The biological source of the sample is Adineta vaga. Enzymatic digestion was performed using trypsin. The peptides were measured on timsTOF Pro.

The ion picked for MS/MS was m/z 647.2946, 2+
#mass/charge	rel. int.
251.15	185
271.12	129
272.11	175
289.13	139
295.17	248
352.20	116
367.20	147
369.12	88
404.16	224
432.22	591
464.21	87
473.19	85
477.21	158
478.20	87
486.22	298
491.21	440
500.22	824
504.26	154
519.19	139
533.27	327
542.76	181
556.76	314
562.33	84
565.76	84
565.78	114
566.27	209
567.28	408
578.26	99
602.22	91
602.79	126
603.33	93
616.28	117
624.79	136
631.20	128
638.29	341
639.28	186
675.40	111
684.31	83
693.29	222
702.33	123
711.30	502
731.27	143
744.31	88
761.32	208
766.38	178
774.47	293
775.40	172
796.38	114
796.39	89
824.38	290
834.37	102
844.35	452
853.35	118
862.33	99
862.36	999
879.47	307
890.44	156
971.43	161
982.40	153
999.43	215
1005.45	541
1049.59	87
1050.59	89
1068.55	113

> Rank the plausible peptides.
{"C[Carbamidomethyl]KDDELTHLY": "99%"}

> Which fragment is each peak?
251.15  int. HL
271.12  b2-H2O
272.11  b2-NH3
289.13  b2
295.17  y2
352.20  int. LTH
404.16  b3
432.22  y3
473.19  int. DDEL
491.21  b8-H2O++
500.22  b8++
519.19  b4
533.27  y4
556.76  b9++
567.28  y9++
631.20  b5-NH3
638.29  prec-H2O++
761.32  b6
775.40  y6
834.37  a7
844.35  b7-H2O
862.36  b7
890.44  y7
971.43  a8
982.40  b8-NH3
999.43  b8
1005.45  y8

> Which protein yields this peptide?
Calreticulin (XAT740_LOCUS58979, A0A816GCT8, Adineta ricciae), residues 162 to 171 (not unique: other genes encoding it, 6).

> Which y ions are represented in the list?
y2, y3, y4, y6, y7, y8 and y9.

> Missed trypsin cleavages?
The missed-cleavage count is 1, with no cut after K2.

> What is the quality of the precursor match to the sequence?
That is an error of +3.0 ppm, since the calculated m/z is 647.2926.